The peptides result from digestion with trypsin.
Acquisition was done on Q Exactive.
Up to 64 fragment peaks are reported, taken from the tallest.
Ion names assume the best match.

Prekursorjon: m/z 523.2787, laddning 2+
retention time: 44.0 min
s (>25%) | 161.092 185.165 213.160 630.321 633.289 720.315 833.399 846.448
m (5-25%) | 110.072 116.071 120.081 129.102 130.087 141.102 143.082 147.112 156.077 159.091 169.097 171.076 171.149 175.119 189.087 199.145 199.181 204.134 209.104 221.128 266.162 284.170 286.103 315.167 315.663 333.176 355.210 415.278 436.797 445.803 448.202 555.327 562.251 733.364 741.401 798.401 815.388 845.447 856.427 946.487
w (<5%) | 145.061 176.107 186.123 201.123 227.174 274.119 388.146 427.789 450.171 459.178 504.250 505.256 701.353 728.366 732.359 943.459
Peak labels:
- 147.112: y1 +K
- 204.134: y2 +G
- 333.176: y3 +E
- 448.202: y4 +D
- 562.251: y5 +N
- 633.289: y6 +A
- 720.315: y7 +S
- 833.399: y8 +L
- 946.487: y9 +L
- 213.160: b2 +VL
- 129.102: y1-H2O
- 130.087: y1-NH3
- 186.123: y2-H2O
- 315.167: y3-H2O
- 815.388: y8-H2O
- 185.165: a2
- 199.181: internal-LL-CO
- 201.123: internal-LS
- 227.174: internal-LL
- 388.146: internal-SAND
Assignment: VLLSANDEGK
Est. probability: 99%
Next best: -
Elemental formula: C44H76N12O17
Calculated mass: 1044.5451 Da
Intensity explained: 49%
Cleavages seen: 9 of 9
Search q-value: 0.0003
Neutral mass: 1044.543 Da